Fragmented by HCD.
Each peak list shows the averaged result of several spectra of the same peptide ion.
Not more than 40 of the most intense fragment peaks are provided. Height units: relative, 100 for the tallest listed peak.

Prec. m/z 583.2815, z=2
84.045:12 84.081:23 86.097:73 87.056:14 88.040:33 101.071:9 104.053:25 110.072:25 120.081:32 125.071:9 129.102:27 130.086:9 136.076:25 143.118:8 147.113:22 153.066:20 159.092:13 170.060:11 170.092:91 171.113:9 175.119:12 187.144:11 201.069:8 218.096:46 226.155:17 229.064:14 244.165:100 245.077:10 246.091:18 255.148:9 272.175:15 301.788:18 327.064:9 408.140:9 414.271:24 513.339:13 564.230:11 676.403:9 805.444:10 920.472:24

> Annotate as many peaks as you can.
y1 +K 147.113, y2 +P 244.165, y4 +GL 414.271, y5 +V 513.339, y6 +Y 676.403, y7 +E 805.444, y8 +D 920.472, b2 +NM 246.091, y1-H2O 129.102, y1-NH3 130.086, y2-H2O 226.155, b2-NH3 229.064, a1 87.056, a2 218.096, int. GL-CO 143.118, int. GL 171.113, int. DE 245.077, int. DEY 408.140, imm E-H2O 84.045, imm K-NH3 84.081, imm L/I 86.097, imm D 88.040, imm M 104.053, imm Y 136.076

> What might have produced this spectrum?
NMDEYVGLPK
How sure: high, 99%

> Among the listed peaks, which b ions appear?
b2.

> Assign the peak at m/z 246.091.
What appears at m/z 246.091 is b2, namely the first 2 residues (NM), charge 1+.

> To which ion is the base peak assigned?
m/z: 244.165 | Ion: y2 | Description: the last 2 residues (PK), charge 1+

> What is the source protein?
Glucosamine-6-phosphate deaminase (nagB, P0A759), residues 70 to 79.